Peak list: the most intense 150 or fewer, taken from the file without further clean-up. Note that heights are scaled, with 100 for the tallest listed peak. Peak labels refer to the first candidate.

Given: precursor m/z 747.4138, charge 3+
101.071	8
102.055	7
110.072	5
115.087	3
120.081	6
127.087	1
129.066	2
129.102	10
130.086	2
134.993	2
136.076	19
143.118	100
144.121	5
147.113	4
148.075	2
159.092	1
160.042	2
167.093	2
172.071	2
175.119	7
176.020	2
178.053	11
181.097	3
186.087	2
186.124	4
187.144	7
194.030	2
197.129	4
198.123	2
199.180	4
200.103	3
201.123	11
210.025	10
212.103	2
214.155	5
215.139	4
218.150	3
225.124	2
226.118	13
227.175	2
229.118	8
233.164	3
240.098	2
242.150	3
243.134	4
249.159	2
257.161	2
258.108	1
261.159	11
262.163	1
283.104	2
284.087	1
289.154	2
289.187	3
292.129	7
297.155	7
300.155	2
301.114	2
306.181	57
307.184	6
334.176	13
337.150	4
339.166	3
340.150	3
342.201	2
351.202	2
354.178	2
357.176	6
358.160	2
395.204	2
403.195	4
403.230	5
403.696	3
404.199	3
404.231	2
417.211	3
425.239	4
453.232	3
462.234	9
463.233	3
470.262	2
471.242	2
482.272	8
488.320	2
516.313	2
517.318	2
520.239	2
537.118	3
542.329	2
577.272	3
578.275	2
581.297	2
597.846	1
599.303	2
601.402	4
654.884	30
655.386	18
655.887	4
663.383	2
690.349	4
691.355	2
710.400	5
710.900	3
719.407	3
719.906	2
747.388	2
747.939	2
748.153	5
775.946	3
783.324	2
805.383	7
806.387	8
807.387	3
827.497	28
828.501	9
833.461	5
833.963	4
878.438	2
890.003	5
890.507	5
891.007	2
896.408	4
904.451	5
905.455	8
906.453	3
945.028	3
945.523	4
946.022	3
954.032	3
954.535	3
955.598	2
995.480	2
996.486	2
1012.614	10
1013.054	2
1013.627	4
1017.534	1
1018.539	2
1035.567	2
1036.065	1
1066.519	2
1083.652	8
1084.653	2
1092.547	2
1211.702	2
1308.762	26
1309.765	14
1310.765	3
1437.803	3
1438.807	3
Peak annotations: y1 175.119, y4 488.320, y5 601.402, y7 827.497, y8 955.598, y9 1012.614, y10 1083.652, y10++ 542.329, y11 1211.702, y12 1308.762, y12++ 654.884, y13 1437.803, y13++ 719.407, y14++ 775.946, y15++ 833.461, y16++ 890.003, y17++ 954.032, y18++ 1035.567, b2 334.176, b3 462.234, b5 690.349, y2-NH3 257.161, y11-NH3++ 597.846, y13-H2O++ 710.400, y17-H2O++ 945.028, y17-NH3++ 945.523, a1 143.118, a2 306.181, int AG 129.066, int GK 186.124, int IT-CO 187.144, int IT-H2O 197.129, int PQ-CO 198.123, int QA 200.103, int LD-CO 201.123, int QL-CO 214.155, int IT 215.139, int IE-H2O 225.124, int PQ 226.118, int LD 229.118, int QL 242.150, int IE 243.134, int YQ 292.129, int PQA 297.155, int DIE-H2O 340.150, int LDI 342.201, int PQAG 354.178, int QLD 357.176, int DIE 358.160, int QLDI 470.262, int LDIE 471.242, int PQAGK 482.272, int YQLD 520.239, immonium Q 101.071, immonium E 102.055, immonium Y 136.076, a1 isotope 144.121, a2 isotope 307.184, b3 isotope 463.233, y12++ isotope 655.386, y12++ 2nd isotope 655.887, b5 isotope 691.355, y13-H2O++ isotope 710.900, y13++ isotope 719.906, y7 isotope 828.501, y15++ isotope 833.963, y16++ isotope 890.507, y16++ 2nd isotope 891.007, y17-NH3++ isotope 946.022, y17++ isotope 954.535, y18++ isotope 1036.065, y10 isotope 1084.653, y12 isotope 1309.765, y12 2nd isotope 1310.765, y13 isotope 1438.807
Proposed sequence: (+57.02)-LYQLDIEPQAGKPEITIVR
P(correct): 85%
Modified residues: carbamidomethylation on the N-terminus | Formula: C101H166N26O31 | Calculated mass: 2239.2212 Da | Mass error: -0.7 ppm | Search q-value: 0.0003 | Observed mass: 2239.220 Da

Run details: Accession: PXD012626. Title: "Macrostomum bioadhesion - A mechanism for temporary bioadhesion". Species of origin: Macrostomum lignano. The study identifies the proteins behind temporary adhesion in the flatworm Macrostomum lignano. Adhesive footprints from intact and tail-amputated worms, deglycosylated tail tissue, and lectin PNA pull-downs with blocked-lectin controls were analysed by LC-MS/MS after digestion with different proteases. The sample: strain: DV1; material: adhesive footprints. Protein digestion was performed with trypsin. Fragmentation was carried out by HCD, with Q Exactive as the instrument.